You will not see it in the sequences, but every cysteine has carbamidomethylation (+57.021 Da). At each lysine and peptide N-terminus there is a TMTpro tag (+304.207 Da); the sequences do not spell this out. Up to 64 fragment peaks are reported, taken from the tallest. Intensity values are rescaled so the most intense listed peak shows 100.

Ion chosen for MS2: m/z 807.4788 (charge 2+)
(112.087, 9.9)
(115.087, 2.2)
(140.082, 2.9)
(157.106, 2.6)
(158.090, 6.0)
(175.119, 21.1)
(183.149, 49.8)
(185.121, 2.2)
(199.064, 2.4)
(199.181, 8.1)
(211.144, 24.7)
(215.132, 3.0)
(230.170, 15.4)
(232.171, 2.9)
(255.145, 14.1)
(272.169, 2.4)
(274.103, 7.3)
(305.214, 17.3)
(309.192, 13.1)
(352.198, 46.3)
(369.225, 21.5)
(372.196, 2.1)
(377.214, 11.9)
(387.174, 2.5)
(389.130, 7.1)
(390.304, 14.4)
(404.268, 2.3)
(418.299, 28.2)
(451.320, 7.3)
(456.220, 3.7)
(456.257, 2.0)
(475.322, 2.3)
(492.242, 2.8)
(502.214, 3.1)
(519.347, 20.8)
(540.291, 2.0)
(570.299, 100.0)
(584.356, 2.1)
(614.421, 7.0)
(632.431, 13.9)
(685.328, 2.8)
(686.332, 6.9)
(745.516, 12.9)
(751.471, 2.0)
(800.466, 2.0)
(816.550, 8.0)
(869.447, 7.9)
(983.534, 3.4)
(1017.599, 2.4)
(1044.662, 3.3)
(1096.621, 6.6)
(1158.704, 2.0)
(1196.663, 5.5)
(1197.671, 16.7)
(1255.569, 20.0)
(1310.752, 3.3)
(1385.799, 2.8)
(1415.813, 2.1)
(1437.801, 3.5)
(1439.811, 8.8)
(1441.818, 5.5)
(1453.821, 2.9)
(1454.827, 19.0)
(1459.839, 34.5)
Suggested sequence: LTLIALDGGSPPR
ID confidence: 0.99
PTMs: only the fixed ones
Chemical formula: C66[13C]7H125N17[15N]2O21
Theoretical neutral mass: 1612.9473 Da
Share of listed intensity explained: 53%
Bond coverage: 11 of 12
Source protein: Protocadherin beta-6 (PCDHB6, Q9Y5E3)
Position in protein: 209-221
Protein's organism: Homo sapiens
Fragment matches:
y6: 570.299
y3-NH3: 352.198
b1: 418.299
y3: 369.225
y1: 175.119
b2: 519.347
whole tag: 305.214
a1: 390.304
y2-NH3: 255.145
b3: 632.431
b4: 745.516
imm(R-NH3): 112.087
b5: 816.550
y9: 869.447
b3-H2O: 614.421
y1-NH3: 158.090
y12: 1196.663
b7: 1044.662
y7: 685.328
y2: 272.169
b9: 1158.704
y4: 456.257

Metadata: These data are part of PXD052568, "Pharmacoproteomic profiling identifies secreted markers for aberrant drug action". The analysed material came from Homo sapiens. Sample conditions: strain: HepaRG. Digestion protease: trypsin.